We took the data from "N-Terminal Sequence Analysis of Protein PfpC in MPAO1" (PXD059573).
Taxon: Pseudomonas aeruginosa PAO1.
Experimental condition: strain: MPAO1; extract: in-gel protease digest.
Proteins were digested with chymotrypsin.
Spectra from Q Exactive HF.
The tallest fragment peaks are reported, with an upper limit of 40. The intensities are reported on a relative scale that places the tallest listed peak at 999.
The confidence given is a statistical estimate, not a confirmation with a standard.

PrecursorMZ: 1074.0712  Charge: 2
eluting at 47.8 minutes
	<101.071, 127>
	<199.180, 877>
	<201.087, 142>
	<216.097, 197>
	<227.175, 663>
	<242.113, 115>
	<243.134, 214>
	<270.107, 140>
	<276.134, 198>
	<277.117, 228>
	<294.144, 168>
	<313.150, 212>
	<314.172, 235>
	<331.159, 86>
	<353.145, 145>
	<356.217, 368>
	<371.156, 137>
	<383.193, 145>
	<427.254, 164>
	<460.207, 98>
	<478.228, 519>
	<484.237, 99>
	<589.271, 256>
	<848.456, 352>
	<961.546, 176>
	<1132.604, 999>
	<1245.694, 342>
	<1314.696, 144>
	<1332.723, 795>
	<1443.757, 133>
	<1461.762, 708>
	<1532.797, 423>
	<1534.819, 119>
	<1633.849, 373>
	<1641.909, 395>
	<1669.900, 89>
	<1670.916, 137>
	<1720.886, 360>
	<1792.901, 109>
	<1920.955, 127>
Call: IIEASTAESIGNIRTLPSQF (very high, 99%)
Mods: none
Elemental formula: C94H155N25O32
Calculated mass: 2146.1270 Da
Mass error: +0.4 ppm
Bonds covered: 13 of 19
From protein: Putative 2C-like protein phosphatase (PA4673.14, C6JW52)
Organism: Pseudomonas aeruginosa
Neutral mass: 2146.128 Da
Cleavage: one end was not made by the enzyme
Peaks accounted for:
mz,ion
101.07,imm(Q)
199.18,a2
201.09,int(EA)
216.10,int(SQ)
227.18,b2
243.13,int(IE)
276.13,y2-H2O
277.12,y2-NH3
294.14,y2
313.15,int(PSQ)
314.17,int(IEA)
331.16,int(ASTA)
356.22,b3
427.25,b4
478.23,y4
848.46,y7
961.55,y8
1132.60,y10
1245.69,y11
1314.70,y12-H2O
1332.72,y12
1443.76,y13-H2O
1461.76,y13
1532.80,y14
1633.85,y15
1641.91,a16
1669.90,b16
1670.92,b16 isotope
1720.89,y16
1920.96,y18